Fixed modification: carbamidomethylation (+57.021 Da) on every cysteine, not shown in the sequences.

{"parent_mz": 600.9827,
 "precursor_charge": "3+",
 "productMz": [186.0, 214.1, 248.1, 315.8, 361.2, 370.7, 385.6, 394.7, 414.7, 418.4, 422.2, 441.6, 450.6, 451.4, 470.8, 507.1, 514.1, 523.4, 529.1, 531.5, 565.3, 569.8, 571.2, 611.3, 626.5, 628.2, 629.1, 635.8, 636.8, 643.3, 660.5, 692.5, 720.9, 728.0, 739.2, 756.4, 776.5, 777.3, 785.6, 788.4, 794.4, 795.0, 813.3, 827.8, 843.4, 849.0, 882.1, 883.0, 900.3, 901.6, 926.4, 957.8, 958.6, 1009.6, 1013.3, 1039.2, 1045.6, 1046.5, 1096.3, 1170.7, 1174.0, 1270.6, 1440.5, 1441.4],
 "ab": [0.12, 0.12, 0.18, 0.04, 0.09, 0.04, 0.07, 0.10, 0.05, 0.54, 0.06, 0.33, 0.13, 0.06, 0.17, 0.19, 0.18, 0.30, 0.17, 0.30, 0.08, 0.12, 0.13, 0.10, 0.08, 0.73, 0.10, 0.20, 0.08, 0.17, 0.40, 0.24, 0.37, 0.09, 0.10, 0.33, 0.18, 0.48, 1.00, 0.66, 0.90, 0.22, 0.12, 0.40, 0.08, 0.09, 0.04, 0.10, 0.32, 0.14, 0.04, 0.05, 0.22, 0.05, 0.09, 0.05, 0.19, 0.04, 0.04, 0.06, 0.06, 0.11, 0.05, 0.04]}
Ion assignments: [(248.1, "y2 +TK"), (361.2, "y3 +L"), (418.4, "y4 +G"), (531.5, "y5 +L"), (660.5, "y6 +E"), (788.4, "y7 +Q"), (394.7, "y7++"), (901.6, "y8 +L"), (451.4, "y8++"), (958.6, "y9 +G"), (1045.6, "y10 +S"), (523.4, "y10++"), (794.4, "y15++"), (214.1, "b2 +NV"), (529.1, "b5 +DEA"), (628.2, "b6 +V"), (756.4, "b7 +Q"), (843.4, "b8 +S"), (422.2, "b8++"), (900.3, "b9 +G"), (450.6, "b9++"), (1013.3, "b10 +L"), (507.1, "b10++"), (571.2, "b11++ +Q"), (1270.6, "b12 +E"), (635.8, "b12++"), (692.5, "b13++ +L"), (1440.5, "b14 +G"), (720.9, "b14++"), (777.3, "b15++ +L"), (827.8, "b16++ +T"), (643.3, "y6-NH3"), (470.8, "y9-H2O++"), (728.0, "y14-H2O++"), (785.6, "y15-H2O++"), (611.3, "b6-NH3"), (739.2, "b7-NH3"), (441.6, "b9-H2O++"), (186.0, "a2"), (629.1, "b6 M+1"), (1046.5, "y10 M+1"), (1441.4, "b14 M+1")]
Possible peptides:
* NVDEAVQSGLQELGLTK (confidence 0.99)
Modifications: none; Precursor error: -0.1 ppm; Bond coverage: 13 of 16; Protein match: RNA-binding protein KhpB (khpB, Q01620); Protein positions: 10-26

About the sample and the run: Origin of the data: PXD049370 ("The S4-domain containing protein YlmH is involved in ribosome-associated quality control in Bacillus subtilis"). The sample analysed here came from Bacillus subtilis subsp. subtilis str. 168. Sample details: strain: 168; material: cells; medium: LB; extract: anti-FLAG affinity pull-down, in-gel tryptic digest. The digesting enzyme was trypsin. The experiment used Q Exactive Plus as its mass spectrometer. Fragments were measured at unit resolution, so match them within 0.5 m/z.